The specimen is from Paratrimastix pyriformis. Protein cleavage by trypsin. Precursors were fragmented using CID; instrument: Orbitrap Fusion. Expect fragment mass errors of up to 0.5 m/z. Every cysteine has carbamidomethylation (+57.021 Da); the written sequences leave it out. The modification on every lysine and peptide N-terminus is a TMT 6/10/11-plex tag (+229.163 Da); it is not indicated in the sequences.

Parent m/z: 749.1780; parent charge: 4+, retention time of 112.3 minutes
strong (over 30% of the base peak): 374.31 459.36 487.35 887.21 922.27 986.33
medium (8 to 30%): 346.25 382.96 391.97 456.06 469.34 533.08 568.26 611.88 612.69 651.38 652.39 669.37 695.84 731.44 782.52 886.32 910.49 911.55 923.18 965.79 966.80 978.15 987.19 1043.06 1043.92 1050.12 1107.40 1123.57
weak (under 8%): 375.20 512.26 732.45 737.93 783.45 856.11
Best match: APAVTIQIQAPERPVEPAFPALHGVR
Chance of being right: 0.90
Runners-up: none close
Modified residues: only the fixed ones
Molecular formula: C134[13C]4H222N37[15N]O36
Matched intensity: 37%
Bond coverage: 10 of 25
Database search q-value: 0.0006
From protein: U-box domain-containing protein (PAPYR_4097, A0ABQ8UQ88)
Residues: 782-807
Taxon: Paratrimastix pyriformis
What each peak is: y6 at 652.39 | y10(2+) at 533.08 | y16(2+) at 886.32 | y17(2+) at 922.27 | y18(2+) at 986.33 | y19(2+) at 1043.06 | b3 at 469.34 | b4 at 568.26 | b5 at 669.37 | b6 at 782.52 | b6(2+) at 391.97 | b7 at 910.49 | b8(2+) at 512.26 | b16(2+) at 965.79 | y7-H2O at 731.44 | b5-H2O at 651.38 | y13(2+) or y19(3+) at 695.84 | b19(2+) or a9 at 1123.57